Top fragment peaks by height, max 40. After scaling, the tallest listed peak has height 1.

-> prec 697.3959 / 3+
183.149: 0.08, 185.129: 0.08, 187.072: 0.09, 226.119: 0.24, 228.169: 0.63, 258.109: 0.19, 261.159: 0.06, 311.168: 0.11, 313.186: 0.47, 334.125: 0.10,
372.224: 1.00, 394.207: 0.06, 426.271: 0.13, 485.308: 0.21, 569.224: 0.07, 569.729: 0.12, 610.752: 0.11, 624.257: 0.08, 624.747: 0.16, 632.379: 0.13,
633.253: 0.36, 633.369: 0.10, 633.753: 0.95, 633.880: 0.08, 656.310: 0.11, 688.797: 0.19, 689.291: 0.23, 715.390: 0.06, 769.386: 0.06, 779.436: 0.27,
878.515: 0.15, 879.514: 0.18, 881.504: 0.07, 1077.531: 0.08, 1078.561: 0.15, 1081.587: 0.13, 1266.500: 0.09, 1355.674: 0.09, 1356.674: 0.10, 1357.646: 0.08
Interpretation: IAQLPLTGSMSIVFFLPQK - high
Mods: none; Precursor error: +0.6 ppm; Share of listed intensity explained: 34%; Bond coverage: 9 of 18; Residues the ladder does not order: I1-A2, P5-S9, M10-I12, P17-K19
Interpreted peaks: y3 at 372.224, b3 at 313.186, y6 at 779.436, y4 at 485.308, y7 at 878.515, b11-H2O at 1081.587, y5 at 632.379, b4 at 426.271, b2 at 185.129, b9 at 881.504

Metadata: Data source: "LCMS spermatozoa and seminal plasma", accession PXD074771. The analysed material came from Equus caballus. Sample details: material: seminal plasma. Enzyme used for proteolysis: trypsin. The fragmentation method was HCD, and the measurements were made on Q Exactive HF.